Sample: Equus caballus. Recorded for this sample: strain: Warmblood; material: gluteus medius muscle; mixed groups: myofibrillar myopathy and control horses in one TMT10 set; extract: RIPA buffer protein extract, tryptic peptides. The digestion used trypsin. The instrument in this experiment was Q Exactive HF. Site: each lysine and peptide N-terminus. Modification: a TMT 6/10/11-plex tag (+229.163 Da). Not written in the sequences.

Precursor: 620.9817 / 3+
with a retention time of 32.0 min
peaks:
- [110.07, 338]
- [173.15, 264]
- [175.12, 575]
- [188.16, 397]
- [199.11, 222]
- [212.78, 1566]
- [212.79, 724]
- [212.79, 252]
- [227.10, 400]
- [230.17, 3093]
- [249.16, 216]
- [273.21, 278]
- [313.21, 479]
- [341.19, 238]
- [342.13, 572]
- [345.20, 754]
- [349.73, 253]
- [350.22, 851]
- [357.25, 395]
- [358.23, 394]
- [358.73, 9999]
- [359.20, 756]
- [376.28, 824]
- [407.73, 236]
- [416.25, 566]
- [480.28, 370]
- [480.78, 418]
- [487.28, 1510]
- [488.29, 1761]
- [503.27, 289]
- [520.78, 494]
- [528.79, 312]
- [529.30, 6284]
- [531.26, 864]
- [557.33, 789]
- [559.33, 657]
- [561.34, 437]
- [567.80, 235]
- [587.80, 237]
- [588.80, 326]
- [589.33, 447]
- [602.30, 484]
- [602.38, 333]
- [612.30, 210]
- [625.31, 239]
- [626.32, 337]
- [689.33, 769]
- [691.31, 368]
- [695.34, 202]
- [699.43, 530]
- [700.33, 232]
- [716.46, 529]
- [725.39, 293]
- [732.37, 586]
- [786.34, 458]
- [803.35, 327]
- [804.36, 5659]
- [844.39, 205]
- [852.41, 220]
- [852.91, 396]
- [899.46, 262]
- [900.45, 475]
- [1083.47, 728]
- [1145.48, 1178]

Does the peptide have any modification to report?
No modifications to list.

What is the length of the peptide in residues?
It has 13 residues.

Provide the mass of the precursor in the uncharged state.
The calculation (m/z − 1.00728) × 3 returns 1859.923 Da.

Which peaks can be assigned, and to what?
376.28  y1
716.46  y4
358.73  y4^2+
416.25  y5^2+
529.30  y7^2+
345.20  b1
531.26  b3
602.30  b4
689.33  b5
804.36  b6
1145.48  b9
602.38  y3-17
699.43  y4-17
349.73  y4-18^2+
350.22  y4-17^2+
407.73  y5-17^2+
520.78  y7-17^2+
786.34  b6-18
503.27  a3
199.11  internal PE-28
227.10  internal PE
341.19  internal PSR
342.13  internal DPE
230.17  intact tag

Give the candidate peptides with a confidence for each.
DGEASDPEDPSRK
Confidence: very high, 99%

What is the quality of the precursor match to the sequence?
Against the calculated m/z of 620.9828, the error is -1.8 ppm.

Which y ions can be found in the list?
y1, y4, y5 and y7.